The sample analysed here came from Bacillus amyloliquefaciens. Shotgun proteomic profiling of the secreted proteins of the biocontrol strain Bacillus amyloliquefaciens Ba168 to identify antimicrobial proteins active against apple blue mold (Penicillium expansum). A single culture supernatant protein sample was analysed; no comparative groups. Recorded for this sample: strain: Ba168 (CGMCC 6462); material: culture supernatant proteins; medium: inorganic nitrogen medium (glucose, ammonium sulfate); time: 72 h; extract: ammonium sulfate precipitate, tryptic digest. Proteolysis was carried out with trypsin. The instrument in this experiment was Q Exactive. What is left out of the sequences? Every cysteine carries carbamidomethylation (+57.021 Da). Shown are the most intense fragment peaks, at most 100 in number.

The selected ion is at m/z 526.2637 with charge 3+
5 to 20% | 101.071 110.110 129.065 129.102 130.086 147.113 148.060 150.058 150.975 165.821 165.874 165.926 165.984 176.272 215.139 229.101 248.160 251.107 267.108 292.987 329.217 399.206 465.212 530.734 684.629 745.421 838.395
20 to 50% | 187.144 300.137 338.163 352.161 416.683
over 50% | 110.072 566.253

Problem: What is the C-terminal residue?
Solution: Lysine (K).

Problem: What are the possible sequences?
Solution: HEIEGHEPMAVVTK (confidence 99%)

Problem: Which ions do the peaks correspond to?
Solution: {"imm(H)": 110.072, "y_1-H2O": 129.102, "y_1-NH3": 130.086, "y_1": 147.113, "y_4-NH3++": 215.139, "internal PM": 229.101, "y_2": 248.160, "b_2": 267.108, "internal PMA": 300.137, "y_3-H2O": 329.217, "b_6++": 352.161, "internal PMAV": 399.206, "b_7++": 416.683, "b_8++": 465.212, "b_9++": 530.734, "b_5": 566.253, "y_7": 745.421}

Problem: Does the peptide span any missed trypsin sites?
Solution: None were missed.